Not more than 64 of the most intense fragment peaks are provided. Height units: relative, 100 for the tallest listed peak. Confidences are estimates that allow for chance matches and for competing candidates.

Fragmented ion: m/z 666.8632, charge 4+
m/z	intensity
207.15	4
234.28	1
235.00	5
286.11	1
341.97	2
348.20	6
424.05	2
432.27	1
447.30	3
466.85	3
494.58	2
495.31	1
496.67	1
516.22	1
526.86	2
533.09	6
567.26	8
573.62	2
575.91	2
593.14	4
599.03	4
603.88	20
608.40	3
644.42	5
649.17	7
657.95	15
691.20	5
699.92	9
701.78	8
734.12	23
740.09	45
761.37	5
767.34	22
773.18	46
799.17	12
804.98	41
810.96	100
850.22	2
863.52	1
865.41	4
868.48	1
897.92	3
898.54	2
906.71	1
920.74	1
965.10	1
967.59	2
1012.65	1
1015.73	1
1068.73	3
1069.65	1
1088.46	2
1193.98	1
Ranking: {"AYLVDTAK[Label:13C(6)15N(2)]PTPTPTPK[Label:13C(6)15N(2)]PSTPTTNNK[Label:13C(6)15N(2)]": "firm, 99%"}
Modified residues: a heavy SILAC label on K8, a heavy SILAC label on K16 and a heavy SILAC label on K25 | Chemical formula: C99[13C]18H190N24[15N]6O39 | Calculated monoisotopic mass: 2663.4232 Da | Precursor mass error: +0.2 ppm | Explained intensity: 76% | Protein match: Bifunctional autolysin (atl, A0A0H3K7X7) | Position in protein: 586-610 | Neutral mass: 2663.424 Da | Stretches of unproven order: A1-Y2, T6-A7, K8-T10, P11-T12, P13-K25
What each peak is: y13²⁺ (699.92), y15²⁺ (799.17), y15³⁺ (533.09), y18³⁺ (644.42), y20³⁺ (701.78), y21³⁺ (740.09), y22³⁺ (773.18), y23³⁺ (810.96), b2 (235.00), b3 (348.20), b4 (447.30), b10 (1068.73), y5-H2O (567.26), y23-H2O³⁺ (804.98), a2 (207.15), b7 or y21-H2O³⁺ (734.12), y22-H2O³⁺ or y22-NH3³⁺ (767.34), b10 iso1 (1069.65)

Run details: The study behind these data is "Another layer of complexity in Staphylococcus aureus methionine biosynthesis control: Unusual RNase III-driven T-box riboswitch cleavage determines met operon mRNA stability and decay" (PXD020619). Material from Staphylococcus aureus subsp. aureus str. Newman was analysed. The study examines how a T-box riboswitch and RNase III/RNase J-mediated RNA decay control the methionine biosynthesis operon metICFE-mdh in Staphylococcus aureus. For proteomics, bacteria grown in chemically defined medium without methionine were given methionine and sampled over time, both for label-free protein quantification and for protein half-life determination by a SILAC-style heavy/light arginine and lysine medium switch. Conditions of this sample: strain: Newman; material: cells; medium: chemically defined medium without methionine; treatment: methionine addition after methionine deprivation; dose: 10 mM methionine. Cleaved with trypsin. Fragment m/z values are accurate only to about 0.5.